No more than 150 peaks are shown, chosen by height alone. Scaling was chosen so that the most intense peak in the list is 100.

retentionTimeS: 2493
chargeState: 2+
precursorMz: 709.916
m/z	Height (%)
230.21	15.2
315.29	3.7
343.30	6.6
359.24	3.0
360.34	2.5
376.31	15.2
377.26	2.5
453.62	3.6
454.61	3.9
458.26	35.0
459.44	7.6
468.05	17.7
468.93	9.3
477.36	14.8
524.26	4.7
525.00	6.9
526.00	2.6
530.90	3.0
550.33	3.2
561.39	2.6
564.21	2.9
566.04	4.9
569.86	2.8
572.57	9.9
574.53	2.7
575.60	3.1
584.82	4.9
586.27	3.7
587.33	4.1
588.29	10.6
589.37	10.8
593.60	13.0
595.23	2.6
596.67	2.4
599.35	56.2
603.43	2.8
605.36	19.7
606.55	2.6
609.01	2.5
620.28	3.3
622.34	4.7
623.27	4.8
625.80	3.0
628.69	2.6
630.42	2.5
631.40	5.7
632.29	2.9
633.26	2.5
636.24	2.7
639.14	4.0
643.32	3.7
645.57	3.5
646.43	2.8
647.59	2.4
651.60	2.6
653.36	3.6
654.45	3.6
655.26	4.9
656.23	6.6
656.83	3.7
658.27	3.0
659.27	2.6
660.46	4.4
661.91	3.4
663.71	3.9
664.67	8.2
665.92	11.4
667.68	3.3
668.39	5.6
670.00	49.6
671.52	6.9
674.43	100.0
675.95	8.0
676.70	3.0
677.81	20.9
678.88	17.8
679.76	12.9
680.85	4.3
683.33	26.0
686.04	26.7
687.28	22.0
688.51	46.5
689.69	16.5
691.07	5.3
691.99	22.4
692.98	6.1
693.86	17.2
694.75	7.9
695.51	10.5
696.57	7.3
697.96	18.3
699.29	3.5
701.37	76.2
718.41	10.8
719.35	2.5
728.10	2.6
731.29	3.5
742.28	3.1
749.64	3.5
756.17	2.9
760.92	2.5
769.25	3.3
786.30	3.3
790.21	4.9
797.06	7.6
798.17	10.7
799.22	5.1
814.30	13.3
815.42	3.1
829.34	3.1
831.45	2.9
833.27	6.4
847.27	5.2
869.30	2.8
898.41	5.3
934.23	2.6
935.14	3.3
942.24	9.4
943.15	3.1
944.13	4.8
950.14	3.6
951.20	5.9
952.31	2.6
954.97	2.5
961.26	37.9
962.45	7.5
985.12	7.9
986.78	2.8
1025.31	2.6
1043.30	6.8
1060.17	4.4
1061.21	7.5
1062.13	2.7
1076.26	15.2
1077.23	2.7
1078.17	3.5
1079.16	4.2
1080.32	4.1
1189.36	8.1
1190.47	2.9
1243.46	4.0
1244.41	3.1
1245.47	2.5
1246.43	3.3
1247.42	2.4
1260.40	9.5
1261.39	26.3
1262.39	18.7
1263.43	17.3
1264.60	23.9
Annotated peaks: 376.31 y1, 477.36 y2, 605.36 y3, 718.41 y4, 343.30 b1, 458.26 b2, 814.30 b5, 359.24 y1-NH3, 587.33 y3-H2O, 588.29 y3-NH3, 683.33 b4-H2O, 315.29 a1, 377.26 y1 isotope, 459.44 b2 isotope, 606.55 y3 isotope, 719.35 y4 isotope, 815.42 b5 isotope
Best candidate: [+229.1629]-LDNEIQTK[+229.1629] (high)
Modifications: a TMT 6/10/11-plex tag on the N-terminus and a TMT 6/10/11-plex tag on K8
Calculated mass: 1417.8182 Da
Share of listed intensity explained: 13%
Protein match: GREB1-like protein (GREB1L, Q9C091)
Residues: 752-759
Protein's organism: Homo sapiens
Residues the ladder does not order: N3-E4

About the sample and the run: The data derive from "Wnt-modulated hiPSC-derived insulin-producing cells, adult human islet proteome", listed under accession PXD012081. The sample was prepared from Homo sapiens. Recorded for this sample: run type: fraction series; material: hiPSC-derived pancreatic endocrine cells and adult pancreatic islets (mixed in TMT pool); extract: basic pH reversed-phase peptide fraction. Cleaved with trypsin. Measured on Orbitrap Fusion (CID). The fragment scans are low resolution (about ±0.5 m/z).